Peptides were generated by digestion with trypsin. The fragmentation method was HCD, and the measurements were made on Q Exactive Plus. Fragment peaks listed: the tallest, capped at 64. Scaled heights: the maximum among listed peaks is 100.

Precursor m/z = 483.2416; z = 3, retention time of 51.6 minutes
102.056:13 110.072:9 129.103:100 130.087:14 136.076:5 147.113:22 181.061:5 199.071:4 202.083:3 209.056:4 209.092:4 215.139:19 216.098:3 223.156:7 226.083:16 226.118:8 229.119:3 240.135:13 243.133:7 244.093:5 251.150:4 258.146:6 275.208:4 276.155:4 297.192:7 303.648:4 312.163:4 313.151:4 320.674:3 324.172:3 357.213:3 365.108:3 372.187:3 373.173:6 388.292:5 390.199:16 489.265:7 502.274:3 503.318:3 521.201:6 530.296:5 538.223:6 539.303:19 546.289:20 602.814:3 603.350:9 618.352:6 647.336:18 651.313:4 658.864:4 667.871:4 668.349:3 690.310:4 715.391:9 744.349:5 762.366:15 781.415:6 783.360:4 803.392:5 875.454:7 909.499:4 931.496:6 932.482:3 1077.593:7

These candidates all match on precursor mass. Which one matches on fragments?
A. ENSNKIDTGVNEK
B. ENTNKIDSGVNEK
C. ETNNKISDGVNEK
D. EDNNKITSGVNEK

A fits best.

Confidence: secure, 99%
Marked peaks: y1-H2O = 129.103, y1 = 147.113, y5 = 546.289, y6 = 647.336, y3 = 390.199, b2-H2O = 226.083, y7 = 762.366, y1-NH3 = 130.087, a1 = 102.056, y8 = 875.454, y4 = 489.265, y3-NH3 = 373.173, y2-H2O = 258.146, b2 = 244.093, y7-H2O = 744.349, y2 = 276.155, b7-H2O = 783.360, y9²⁺ = 502.274, y11²⁺ = 602.814, y6²⁺ = 324.172, a2 = 216.098, y3-H2O = 372.187, internal KID = 357.213